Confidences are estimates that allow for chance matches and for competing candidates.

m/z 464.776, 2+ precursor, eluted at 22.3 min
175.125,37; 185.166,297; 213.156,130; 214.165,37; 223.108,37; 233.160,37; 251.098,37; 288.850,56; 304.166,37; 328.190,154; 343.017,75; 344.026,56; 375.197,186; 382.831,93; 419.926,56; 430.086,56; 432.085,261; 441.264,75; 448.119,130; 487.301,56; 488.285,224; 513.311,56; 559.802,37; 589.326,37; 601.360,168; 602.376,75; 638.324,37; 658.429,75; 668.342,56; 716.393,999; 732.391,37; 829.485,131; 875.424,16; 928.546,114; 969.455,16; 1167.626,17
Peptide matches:
1) VLDLLAER: confident
PTMs: none | Calculated mass: 927.5389 Da | Share of listed intensity explained: 63% | Bonds covered: 6 of 7 | Order not shown by the fragments: E7-R8
Annotation:
y2	304.166
y3	375.197
y4	488.285
y5	601.360
y6	716.393
y7	829.485
b2	213.156
b3	328.190
b4	441.264
a2	185.166
prec	928.546

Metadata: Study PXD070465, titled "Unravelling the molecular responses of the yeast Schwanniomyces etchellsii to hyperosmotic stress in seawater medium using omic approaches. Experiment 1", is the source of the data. Recorded for this sample: organism: Schwanniomyces etchellsii; strain: CECT 11406; material: yeast cells. Proteolytic enzyme: trypsin. MS instrument: TripleTOF 6600+.